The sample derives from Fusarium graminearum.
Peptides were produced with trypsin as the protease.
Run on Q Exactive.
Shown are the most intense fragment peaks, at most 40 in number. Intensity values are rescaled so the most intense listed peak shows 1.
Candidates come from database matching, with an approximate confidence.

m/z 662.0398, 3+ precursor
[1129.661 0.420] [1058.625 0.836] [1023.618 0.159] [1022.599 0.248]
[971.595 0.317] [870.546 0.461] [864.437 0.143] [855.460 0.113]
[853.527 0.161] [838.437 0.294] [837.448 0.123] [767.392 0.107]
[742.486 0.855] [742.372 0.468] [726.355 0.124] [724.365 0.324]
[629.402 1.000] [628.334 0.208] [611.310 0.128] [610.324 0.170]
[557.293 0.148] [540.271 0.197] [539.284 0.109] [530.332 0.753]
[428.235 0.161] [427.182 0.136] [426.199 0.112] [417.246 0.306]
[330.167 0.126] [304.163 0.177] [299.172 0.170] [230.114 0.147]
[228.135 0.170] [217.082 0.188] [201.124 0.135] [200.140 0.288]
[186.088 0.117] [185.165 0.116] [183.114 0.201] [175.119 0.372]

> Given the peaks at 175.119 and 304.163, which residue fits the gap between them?
The spacing of 129.044 matches glutamate (E), whose residue mass is 129.043.

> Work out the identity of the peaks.
175.119,y(1)
304.163,y(2)
417.246,y(3)
530.332,y(4)
629.402,y(5)
742.486,y(6)
870.546,y(7)
971.595,y(8)
1058.625,y(9)
1129.661,y(10)
228.135,b(2)
557.293,b(5)
628.334,b(6)
742.372,b(7)
855.460,b(8)
853.527,y(7)-NH3
426.199,b(4)-H2O
427.182,b(4)-NH3
539.284,b(5)-H2O
540.271,b(5)-NH3
610.324,b(6)-H2O
611.310,b(6)-NH3
724.365,b(7)-H2O
837.448,b(8)-H2O
838.437,b(8)-NH3
200.140,a(2)
186.088,int. AN
217.082,int. SE
230.114,int. TQ
299.172,int. LAN
330.167,int. SEL

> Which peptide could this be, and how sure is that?
QVSELANLASTQLVLLER 0.99